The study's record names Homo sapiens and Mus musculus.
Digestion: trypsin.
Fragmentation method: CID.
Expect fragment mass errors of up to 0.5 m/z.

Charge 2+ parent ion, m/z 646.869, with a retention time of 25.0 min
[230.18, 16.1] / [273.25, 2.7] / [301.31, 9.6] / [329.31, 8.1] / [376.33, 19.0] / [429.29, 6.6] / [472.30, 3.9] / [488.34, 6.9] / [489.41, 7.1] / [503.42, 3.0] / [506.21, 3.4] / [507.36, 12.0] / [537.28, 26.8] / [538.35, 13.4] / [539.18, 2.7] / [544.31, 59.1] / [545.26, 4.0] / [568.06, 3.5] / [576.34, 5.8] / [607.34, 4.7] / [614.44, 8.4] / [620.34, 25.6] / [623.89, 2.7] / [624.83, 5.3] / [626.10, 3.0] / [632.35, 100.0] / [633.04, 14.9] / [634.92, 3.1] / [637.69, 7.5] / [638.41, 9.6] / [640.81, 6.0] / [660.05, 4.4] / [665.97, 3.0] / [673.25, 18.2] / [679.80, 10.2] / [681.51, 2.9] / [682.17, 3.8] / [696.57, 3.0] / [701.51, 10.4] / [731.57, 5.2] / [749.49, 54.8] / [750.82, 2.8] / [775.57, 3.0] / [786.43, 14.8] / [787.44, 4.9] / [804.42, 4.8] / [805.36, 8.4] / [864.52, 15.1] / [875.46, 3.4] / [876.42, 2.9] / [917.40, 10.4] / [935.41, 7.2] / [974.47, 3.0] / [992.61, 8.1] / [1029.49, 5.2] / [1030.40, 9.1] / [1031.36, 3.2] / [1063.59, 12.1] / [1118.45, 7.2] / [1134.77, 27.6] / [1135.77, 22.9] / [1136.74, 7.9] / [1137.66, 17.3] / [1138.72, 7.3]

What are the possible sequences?
(+229.16)-AQDELMK(+229.16) [99%]

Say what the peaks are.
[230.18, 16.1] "?" / [273.25, 2.7] "a1+" / [301.31, 9.6] "b1+" / [329.31, 8.1] "?" / [376.33, 19.0] "y1+" / [429.29, 6.6] "b2+" / [472.30, 3.9] "?" / [488.34, 6.9] "?" / [489.41, 7.1] "y2-H2O+" / [503.42, 3.0] "?" / [506.21, 3.4] "?" / [507.36, 12.0] "y2+" / [537.28, 26.8] "?" / [538.35, 13.4] "?" / [539.18, 2.7] "?" / [544.31, 59.1] "b3+" / [545.26, 4.0] "b3+ M+1" / [568.06, 3.5] "?" / [576.34, 5.8] "?" / [607.34, 4.7] "?" / [614.44, 8.4] "?" / [620.34, 25.6] "y3+" / [623.89, 2.7] "?" / [624.83, 5.3] "?" / [626.10, 3.0] "?" / [632.35, 100.0] "?" / [633.04, 14.9] "?" / [634.92, 3.1] "?" / [637.69, 7.5] "?" / [638.41, 9.6] "?" / [640.81, 6.0] "?" / [660.05, 4.4] "?" / [665.97, 3.0] "?" / [673.25, 18.2] "b4+" / [679.80, 10.2] "?" / [681.51, 2.9] "?" / [682.17, 3.8] "?" / [696.57, 3.0] "?" / [701.51, 10.4] "?" / [731.57, 5.2] "?" / [749.49, 54.8] "y4+" / [750.82, 2.8] "?" / [775.57, 3.0] "?" / [786.43, 14.8] "b5+" / [787.44, 4.9] "b5+ M+1" / [804.42, 4.8] "?" / [805.36, 8.4] "?" / [864.52, 15.1] "y5+" / [875.46, 3.4] "?" / [876.42, 2.9] "?" / [917.40, 10.4] "b6+" / [935.41, 7.2] "?" / [974.47, 3.0] "y6-H2O+" / [992.61, 8.1] "y6+" / [1029.49, 5.2] "?" / [1030.40, 9.1] "?" / [1031.36, 3.2] "?" / [1063.59, 12.1] "?" / [1118.45, 7.2] "?" / [1134.77, 27.6] "?" / [1135.77, 22.9] "?" / [1136.74, 7.9] "?" / [1137.66, 17.3] "?" / [1138.72, 7.3] "?"

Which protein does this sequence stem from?
Structural maintenance of chromosomes protein 2 (Smc2, Q8CG48, Mus musculus), residues 871 to 877.